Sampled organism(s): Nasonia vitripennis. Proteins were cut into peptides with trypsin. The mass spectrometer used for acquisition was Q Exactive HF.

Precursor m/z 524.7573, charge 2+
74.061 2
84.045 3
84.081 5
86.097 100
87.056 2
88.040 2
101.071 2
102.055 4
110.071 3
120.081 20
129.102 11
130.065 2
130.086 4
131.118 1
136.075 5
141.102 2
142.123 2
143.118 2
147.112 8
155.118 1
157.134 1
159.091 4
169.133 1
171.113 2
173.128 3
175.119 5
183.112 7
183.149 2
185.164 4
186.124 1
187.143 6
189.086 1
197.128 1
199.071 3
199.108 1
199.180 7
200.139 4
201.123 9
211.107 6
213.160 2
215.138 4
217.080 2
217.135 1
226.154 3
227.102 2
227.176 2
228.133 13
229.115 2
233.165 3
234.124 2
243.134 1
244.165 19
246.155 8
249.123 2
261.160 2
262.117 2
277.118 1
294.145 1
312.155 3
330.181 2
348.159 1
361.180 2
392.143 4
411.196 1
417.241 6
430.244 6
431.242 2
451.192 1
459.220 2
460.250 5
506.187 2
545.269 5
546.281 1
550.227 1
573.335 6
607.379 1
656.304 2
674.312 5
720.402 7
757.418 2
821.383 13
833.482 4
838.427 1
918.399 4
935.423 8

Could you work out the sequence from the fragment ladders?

From precursor m/z 524.7573 and charge 2+, the neutral mass comes to 1047.500 Da.

y series | from C-terminus | start H2O + H+ (19.018):
y1 147.112: +128.094 = K
y2 244.165: +97.053 = P
y3 430.244: +186.079 = W
y4 545.269: +115.025 = D
y5 674.312: +129.043 = E
y6 821.383: +147.071 = F
y7 935.423: +114.040 = N
Last y ion to MH+: 113.08 = L/I

Peptide match INFEDWPK; calc. mass 1047.503 Da. These steps cannot tell L from I.

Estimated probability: 99%
Ion assignments: immonium E-H2O = 84.045, immonium K-NH3 = 84.081, immonium L/I = 86.097, immonium N = 87.056, immonium D = 88.040, immonium E = 102.055, immonium F = 120.081, y1-H2O+ = 129.102, y1-NH3+ = 130.086, y1+ = 147.112, immonium W = 159.091, a2+ = 200.139, b2-NH3+ = 211.107, y2-H2O+ = 226.154, b2+ = 228.133, internal NF-CO = 234.124, y2+ = 244.165, internal FE-CO = 249.123, internal NF = 262.117, internal FE = 277.118, internal FED = 392.143, y6++ = 411.196, y3+ = 430.244, internal NFED = 506.187, y4+ = 545.269, y5-H2O+ = 656.304, y5+ = 674.312, y6+ = 821.383, y7-NH3+ = 918.399, y7+ = 935.423